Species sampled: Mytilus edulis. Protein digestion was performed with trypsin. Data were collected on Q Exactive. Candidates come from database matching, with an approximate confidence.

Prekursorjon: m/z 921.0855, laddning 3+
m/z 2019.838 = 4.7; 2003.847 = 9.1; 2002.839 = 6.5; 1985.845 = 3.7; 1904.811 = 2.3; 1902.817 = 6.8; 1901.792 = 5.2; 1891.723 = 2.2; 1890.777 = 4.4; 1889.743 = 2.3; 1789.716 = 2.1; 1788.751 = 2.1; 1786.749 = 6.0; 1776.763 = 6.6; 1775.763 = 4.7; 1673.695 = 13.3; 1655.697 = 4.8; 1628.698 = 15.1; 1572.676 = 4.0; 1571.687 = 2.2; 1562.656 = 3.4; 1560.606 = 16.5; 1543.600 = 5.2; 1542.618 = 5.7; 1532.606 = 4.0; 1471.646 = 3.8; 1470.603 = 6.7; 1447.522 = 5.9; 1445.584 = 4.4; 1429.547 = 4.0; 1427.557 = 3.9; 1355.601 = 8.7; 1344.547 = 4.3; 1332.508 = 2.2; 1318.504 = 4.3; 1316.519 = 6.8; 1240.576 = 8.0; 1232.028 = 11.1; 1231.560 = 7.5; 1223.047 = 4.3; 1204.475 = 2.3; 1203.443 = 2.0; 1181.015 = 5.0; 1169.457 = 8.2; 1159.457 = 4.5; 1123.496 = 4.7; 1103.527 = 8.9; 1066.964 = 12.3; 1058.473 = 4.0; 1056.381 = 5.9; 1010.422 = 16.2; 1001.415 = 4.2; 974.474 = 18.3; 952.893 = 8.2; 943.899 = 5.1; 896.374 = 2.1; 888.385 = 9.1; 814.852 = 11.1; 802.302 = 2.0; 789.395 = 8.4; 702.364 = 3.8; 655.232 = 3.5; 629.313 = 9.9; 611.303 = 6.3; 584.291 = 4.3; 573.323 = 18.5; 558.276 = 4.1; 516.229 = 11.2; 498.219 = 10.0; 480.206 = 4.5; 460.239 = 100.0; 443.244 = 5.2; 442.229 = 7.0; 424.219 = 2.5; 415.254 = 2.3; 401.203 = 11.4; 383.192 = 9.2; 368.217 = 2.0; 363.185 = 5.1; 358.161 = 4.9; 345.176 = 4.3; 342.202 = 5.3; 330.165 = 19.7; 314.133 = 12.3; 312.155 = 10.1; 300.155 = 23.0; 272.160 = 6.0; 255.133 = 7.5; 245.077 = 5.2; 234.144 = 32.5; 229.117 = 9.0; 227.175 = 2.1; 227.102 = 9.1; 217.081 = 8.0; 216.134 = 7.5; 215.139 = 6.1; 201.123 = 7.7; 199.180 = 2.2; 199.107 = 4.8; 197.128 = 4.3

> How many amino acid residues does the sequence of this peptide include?
25 residues.

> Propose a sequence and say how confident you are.
DALTDLLDEFGTDDHEGQSELPESK (almost certain, 99%)

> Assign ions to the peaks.
197.128  int(LT-H2O)
199.107  int(PE-CO)
199.180  int(LL-CO)
201.123  int(DL-CO)
215.139  int(LT)
216.134  y2-H2O+
217.081  int(TD)
227.102  int(PE)
227.175  int(LL)
229.117  int(DL)
234.144  y2+
245.077  int(DE)
272.160  a3+
300.155  b3+
312.155  int(LTD-H2O)
314.133  int(PES)
330.165  int(LTD)
342.202  int(DLL)
345.176  y3-H2O+
358.161  int(LDE)
363.185  y3+
383.192  b4-H2O+
401.203  b4+
442.229  y4-H2O+
460.239  y4+
498.219  b5-H2O+
516.229  b5+
573.323  y5+
611.303  b6-H2O+
629.313  b6+
702.364  y6+
789.395  y7+
814.852  y15++
888.385  y16++
943.899  y17-H2O++
974.474  y9+
1001.415  y18-H2O++
1010.422  y18++
1066.964  y19++
1103.527  y10+
1123.496  y20++
1181.015  y21++
1240.576  y11+
1355.601  y12+
1571.687  y14+
1628.698  y15+
1775.763  y16+
1776.763  y16+ isotope
1904.811  y17+
2019.838  y18+